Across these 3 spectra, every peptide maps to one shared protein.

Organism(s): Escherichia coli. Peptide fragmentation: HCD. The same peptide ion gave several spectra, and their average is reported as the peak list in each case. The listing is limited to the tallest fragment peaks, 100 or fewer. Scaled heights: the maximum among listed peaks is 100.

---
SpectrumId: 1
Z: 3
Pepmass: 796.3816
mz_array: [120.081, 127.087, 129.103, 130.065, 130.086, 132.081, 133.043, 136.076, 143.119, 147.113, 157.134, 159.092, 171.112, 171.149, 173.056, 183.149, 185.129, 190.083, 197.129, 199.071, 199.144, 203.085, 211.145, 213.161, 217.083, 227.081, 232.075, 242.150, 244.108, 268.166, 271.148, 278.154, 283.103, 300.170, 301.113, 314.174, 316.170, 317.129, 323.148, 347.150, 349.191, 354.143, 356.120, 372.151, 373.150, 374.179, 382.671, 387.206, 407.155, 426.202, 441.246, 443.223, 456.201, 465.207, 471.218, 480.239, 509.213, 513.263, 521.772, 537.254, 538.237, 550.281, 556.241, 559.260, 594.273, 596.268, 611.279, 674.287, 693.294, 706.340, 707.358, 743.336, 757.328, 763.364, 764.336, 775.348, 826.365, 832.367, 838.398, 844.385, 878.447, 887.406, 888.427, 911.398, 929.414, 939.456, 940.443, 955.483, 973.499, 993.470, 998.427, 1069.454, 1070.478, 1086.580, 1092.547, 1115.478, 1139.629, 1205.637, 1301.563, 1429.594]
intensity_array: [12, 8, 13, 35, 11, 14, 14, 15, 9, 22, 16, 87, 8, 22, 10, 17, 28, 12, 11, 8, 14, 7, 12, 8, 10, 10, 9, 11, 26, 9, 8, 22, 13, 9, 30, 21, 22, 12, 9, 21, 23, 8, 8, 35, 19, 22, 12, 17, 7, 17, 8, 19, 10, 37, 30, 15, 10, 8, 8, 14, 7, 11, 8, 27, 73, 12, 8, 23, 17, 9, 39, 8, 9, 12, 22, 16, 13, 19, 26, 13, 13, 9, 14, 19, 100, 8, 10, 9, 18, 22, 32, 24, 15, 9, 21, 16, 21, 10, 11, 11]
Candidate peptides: {"VVDYQTGPIIWGEPGTN[Deamidated]GQHAF": "high, 99%"}
Labelled peaks:
374.179	y3 +HAF
559.260	y5 +GQ
674.287	y6 +N[Deamidated]
775.348	y7 +T
832.367	y8 +G
929.414	y9 +P
465.207	y9++
1115.478	y11 +GE
1301.563	y12 +W
199.144	b2 +VV
314.174	b3 +D
706.340	b6 +YQT
763.364	b7 +G
973.499	b9 +PI
1086.580	b10 +I
757.328	y7-H2O
911.398	y9-H2O
456.201	y9-H2O++
955.483	b9-H2O
171.149	a2
268.166	GPI internal
301.113	N[Deamidated]GQ internal
323.148	GQH internal
373.150	WGE internal
407.155	DYQ internal
556.241	PGTN[Deamidated]GQ internal
120.081	imm. F
136.076	imm. Y
159.092	imm. W

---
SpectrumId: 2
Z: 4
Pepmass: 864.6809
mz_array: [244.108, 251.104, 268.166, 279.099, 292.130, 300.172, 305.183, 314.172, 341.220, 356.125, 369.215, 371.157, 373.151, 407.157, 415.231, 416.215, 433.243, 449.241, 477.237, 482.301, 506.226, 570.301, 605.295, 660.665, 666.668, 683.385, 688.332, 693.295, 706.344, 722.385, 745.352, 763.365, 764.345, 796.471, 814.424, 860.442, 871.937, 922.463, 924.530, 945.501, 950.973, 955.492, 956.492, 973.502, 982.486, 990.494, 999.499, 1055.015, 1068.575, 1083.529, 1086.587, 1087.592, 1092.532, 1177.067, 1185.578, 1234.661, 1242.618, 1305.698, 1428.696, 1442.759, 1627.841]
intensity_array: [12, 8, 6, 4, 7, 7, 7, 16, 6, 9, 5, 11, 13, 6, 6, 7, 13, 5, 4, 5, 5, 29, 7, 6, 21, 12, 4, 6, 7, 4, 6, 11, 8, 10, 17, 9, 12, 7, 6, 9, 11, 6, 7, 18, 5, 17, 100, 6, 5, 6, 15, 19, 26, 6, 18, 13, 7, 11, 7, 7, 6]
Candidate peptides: {"VVDYQTGPIIWGEPGTN[Deamidated]GQHAFYQLIHQGTK": "high, 99%"}
Labelled peaks:
305.183	y3 +GTK
433.243	y4 +Q
570.301	y5 +H
683.385	y6 +I
796.471	y7 +L
924.530	y8 +Q
1087.592	y9 +Y
1234.661	y10 +F
1305.698	y11 +A
1442.759	y12 +H
1627.841	y14 +GQ
814.424	y14++
871.937	y15++ +N[Deamidated]
922.463	y16++ +T
950.973	y17++ +G
999.499	y18++ +P
666.668	y18+++
1092.532	y20++ +GE
1185.578	y21++ +W
314.172	b3 +VVD
477.237	b4 +Y
605.295	b5 +Q
706.344	b6 +T
763.365	b7 +G
973.502	b9 +PI
1086.587	b10 +I
415.231	y4-H2O
416.215	y4-NH3
990.494	y18-H2O++
1055.015	y19-H2O++
1083.529	y20-H2O++
1177.067	y21-NH3++
688.332	b6-H2O
745.352	b7-H2O
955.492	b9-H2O
1068.575	b10-H2O
449.241	a4
945.501	a9
244.108	WG internal
251.104	DY-CO internal
268.166	GPI internal
279.099	DY internal
292.130	YQ internal
300.172	IW internal
369.215	TGPI internal
371.157	PGTN[Deamidated] internal
373.151	WGE internal
407.157	DYQ internal
506.226	VDYQ internal
956.492	b9-H2O 13C

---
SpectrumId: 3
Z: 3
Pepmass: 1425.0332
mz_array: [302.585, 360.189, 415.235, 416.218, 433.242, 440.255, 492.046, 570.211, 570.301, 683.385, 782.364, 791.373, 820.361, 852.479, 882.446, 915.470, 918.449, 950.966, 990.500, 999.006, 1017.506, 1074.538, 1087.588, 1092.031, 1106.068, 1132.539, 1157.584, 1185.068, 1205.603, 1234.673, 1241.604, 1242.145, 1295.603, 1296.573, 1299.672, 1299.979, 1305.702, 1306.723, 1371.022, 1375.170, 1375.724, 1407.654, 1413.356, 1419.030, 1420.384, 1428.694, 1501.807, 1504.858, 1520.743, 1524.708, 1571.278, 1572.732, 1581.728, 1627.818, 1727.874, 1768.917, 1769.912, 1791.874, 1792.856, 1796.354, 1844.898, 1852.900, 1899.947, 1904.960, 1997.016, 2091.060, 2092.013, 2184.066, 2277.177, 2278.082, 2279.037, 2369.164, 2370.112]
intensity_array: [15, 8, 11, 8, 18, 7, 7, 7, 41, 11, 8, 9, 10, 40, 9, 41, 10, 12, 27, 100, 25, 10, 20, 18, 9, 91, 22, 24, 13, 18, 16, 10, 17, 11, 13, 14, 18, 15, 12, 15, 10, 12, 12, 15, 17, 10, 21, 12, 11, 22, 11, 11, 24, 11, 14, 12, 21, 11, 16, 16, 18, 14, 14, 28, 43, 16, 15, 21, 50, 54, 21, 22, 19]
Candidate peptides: {"YVDRNGNVVDYQTGPIIWGEPGTNGQHAFYQLIHQGTK": "high, 99%"}
Labelled peaks:
433.242	y4
570.301	y5 +H
683.385	y6 +I
1087.588	y9 +YQL
1234.673	y10 +F
1305.702	y11 +A
1627.818	y14 +GQH
1899.947	y17 +GTN
1997.016	y18 +P
999.006	y18++
1092.031	y20++ +GE
2369.164	y21 +W
1185.068	y21++
1241.604	y22++ +I
1375.170	y25++ +GPI
1571.278	y28++ +YQT
1727.874	y31++ +VVD
918.449	b8
1017.506	b9 +V
1132.539	b10 +D
1295.603	b11 +Y
1524.708	b13 +QT
1581.728	b14 +G
791.373	b14++
1791.874	b16 +PI
1904.960	b17 +I
2091.060	b18 +W
1074.538	b19++ +G
415.235	y4-H2O
416.218	y4-NH3
990.500	y18-NH3++
782.364	b14-H2O++
1407.654	b26-NH3++
1419.030	p-H2O+++
1306.723	y11 13C
1792.856	b16 13C

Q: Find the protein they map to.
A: Glucose-6-phosphate isomerase (pgi, P0A6T1).

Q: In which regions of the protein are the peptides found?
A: YVDRNGNVVDYQTGPIIWGEPGTNGQHAFYQLIHQGTK (360-397), VVDYQTGPIIWGEPGTNGQHAF (367-388), VVDYQTGPIIWGEPGTNGQHAFYQLIHQGTK (367-397).

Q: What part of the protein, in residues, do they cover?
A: 7% (38 of 549 residues).